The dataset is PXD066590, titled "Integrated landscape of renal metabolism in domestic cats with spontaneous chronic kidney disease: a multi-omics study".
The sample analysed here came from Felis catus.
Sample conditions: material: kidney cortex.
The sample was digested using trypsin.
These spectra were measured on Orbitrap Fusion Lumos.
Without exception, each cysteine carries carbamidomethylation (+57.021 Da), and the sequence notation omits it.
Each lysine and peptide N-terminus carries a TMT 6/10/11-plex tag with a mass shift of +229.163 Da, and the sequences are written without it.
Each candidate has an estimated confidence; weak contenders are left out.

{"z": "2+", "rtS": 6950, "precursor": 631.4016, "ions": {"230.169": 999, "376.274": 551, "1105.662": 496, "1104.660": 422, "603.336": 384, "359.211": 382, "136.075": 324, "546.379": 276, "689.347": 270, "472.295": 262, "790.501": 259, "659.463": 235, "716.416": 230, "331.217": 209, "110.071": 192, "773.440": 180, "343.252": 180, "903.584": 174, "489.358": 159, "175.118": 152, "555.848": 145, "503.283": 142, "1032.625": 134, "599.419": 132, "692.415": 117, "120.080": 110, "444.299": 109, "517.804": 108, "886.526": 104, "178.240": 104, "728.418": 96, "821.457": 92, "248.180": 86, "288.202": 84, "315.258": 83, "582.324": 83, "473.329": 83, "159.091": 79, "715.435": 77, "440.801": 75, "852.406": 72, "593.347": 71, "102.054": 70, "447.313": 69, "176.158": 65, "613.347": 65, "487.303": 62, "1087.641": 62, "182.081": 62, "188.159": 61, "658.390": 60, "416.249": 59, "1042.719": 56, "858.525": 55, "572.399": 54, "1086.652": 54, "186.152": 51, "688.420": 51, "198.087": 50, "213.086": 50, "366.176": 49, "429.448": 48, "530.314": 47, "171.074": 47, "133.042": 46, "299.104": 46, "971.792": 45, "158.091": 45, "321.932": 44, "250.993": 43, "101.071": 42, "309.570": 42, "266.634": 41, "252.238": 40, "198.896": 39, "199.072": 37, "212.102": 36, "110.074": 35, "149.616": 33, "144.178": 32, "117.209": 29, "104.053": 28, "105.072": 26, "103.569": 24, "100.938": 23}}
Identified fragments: 376.274 y1 +K; 489.358 y2 +L; 546.379 y3 +G; 659.463 y4 +L; 790.501 y5 +M; 903.584 y6 +I; 359.211 b1 +E; 472.295 b2 +I; 603.336 b3 +M; 716.416 b4 +L; 773.440 b5 +G; 886.526 b6 +L; 331.217 a1; 444.299 a2; 688.420 a4; 858.525 a6; 102.054 imm(E); 104.053 imm(M); 230.169 intact tag
First choice: EIMLGLK [0.99]
Mods: only the fixed ones; Monoisotopic mass: 1260.7881 Da; Precursor mass error: +0.4 ppm; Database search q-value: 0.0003; Protein: glutamine--fructose-6-phosphate transaminase (isomerizing) (GFPT1, A0ABI7ZBA2); Protein positions: 533-539; Protein's organism: Felis catus; Observed mass: 1260.789 Da